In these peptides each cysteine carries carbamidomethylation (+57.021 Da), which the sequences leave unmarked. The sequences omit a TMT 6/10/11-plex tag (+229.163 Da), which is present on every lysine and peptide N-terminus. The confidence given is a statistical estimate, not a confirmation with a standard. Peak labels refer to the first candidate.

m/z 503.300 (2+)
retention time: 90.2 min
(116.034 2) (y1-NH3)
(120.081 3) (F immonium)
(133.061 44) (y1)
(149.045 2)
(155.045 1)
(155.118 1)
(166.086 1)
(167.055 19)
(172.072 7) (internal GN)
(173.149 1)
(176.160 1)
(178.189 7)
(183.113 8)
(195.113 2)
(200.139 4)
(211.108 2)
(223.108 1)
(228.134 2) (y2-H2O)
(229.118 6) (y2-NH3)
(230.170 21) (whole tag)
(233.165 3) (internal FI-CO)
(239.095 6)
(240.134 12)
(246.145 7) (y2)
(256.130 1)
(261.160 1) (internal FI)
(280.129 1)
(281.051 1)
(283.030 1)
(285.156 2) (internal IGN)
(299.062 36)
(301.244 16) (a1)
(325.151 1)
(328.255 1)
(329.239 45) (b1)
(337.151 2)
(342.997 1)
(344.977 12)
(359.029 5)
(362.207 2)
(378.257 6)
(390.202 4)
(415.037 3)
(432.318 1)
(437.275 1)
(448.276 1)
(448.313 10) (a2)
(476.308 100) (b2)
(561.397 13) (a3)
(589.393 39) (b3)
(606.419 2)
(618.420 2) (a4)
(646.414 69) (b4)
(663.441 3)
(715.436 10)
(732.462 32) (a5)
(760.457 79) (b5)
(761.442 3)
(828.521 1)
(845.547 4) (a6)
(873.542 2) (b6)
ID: VFIGNLN (0.98)
Modifications: only the fixed ones
Chemical formula: C44[13C]4H77N10[15N]O12
Calculated monoisotopic mass: 1004.5858 Da
Share of listed intensity explained: 75%
Order not shown by the fragments: none

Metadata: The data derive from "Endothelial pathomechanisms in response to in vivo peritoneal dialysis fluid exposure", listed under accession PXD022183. The material is from Homo sapiens. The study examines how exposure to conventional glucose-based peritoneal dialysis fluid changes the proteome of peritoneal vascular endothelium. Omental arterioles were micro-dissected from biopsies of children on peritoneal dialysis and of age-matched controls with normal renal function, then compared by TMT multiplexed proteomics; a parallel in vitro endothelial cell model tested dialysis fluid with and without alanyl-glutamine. enzyme=trypsin. Precursors were fragmented using HCD; instrument: Q Exactive.